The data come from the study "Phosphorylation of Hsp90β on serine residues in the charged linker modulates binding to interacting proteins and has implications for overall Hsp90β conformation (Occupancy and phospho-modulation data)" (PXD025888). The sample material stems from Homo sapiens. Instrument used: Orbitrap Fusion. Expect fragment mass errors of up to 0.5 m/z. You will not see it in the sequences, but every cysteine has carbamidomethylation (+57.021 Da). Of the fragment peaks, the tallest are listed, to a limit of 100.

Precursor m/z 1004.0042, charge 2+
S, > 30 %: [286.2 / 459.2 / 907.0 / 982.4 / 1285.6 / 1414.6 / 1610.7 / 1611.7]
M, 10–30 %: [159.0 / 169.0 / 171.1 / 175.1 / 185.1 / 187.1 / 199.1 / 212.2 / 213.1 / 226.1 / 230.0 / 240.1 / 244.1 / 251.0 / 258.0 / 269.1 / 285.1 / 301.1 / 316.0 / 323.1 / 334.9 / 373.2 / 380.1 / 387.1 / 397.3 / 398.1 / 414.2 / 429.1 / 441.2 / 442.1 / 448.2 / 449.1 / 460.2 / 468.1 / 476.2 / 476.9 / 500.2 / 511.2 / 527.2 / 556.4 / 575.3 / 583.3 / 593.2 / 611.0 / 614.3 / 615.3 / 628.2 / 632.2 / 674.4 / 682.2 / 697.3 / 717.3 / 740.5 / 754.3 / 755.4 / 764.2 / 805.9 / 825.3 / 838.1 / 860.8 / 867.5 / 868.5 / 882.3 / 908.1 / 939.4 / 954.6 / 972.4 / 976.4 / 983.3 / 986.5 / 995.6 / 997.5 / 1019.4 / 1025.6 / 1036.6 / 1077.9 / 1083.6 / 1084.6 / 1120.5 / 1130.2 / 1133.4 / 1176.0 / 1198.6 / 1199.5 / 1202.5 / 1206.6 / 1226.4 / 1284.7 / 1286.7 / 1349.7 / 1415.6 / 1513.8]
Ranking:
- GPNQPVESDESLGGLSAALR(+10), probability 99%
Formula: C77[13C]6H137N21[15N]4O32; Theoretical neutral mass: 2005.9944 Da; Error: -0.3 ppm; Share of listed intensity explained: 36%; Backbone bonds with an ion: 13 of 19; Measured neutral mass: 2005.994 Da; Stretches of unproven order: G1-N3, G14-L15, S16-L19
Marked peaks: y16+ (1610.7), y16+ isotope (1611.7), y13+ (1285.6), y14+ (1414.6), b4+ (397.3), y1+ (185.1), y11+ (1083.6), y13+ isotope (1286.7), b4-NH3+ (380.1), y15+ (1513.8), y8+ (754.3), y11+ isotope (1084.6), y12+ (1198.6), y5+ (527.2), y14+ isotope (1415.6), y10+ (954.6), y7+ (697.3), b3+ (269.1), b5-H2O+ (476.2), y16++ (805.9), y12+ isotope (1199.5), b3-H2O+ (251.0), b6+ (593.2), y8+ isotope (755.4), y9+ (867.5), b6-H2O+ (575.3)